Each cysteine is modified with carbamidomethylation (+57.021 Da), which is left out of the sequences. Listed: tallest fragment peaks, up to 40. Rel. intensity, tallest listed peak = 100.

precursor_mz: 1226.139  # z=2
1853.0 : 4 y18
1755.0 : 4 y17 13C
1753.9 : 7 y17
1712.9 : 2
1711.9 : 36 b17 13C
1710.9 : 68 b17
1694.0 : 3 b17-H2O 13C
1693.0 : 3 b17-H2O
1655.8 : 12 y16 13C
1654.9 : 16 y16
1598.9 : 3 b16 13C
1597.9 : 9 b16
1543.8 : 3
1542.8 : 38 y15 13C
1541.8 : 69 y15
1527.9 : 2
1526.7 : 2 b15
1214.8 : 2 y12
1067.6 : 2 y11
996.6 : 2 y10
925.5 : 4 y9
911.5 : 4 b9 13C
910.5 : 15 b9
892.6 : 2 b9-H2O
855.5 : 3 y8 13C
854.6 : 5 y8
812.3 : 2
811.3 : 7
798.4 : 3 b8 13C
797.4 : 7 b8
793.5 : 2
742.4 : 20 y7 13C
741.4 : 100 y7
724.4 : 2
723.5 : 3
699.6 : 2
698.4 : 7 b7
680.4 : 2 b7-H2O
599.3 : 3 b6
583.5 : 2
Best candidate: VDLGDVVVIPDDFAAAIPPSADVR
ID confidence: probable, 90%
Intensity explained: 94% | Bond coverage: 10 of 23 | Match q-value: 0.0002 | Species: Mycobacterium tuberculosis | Precursor neutral mass: 2450.263 Da | Residues whose order the peaks leave open: V1-V6, P10-D12, P18-R24

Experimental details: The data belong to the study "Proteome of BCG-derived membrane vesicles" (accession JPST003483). Organism(s): Mycobacterium tuberculosis variant bovis BCG. Conditions of this sample: strain: BCG; material: membrane vesicles; extract: SDS-PAGE in-gel tryptic digest. Protease: trypsin. Spectrometer: LTQ Orbitrap Velos Pro. Fragment masses are of low resolution, good to about 0.5 m/z.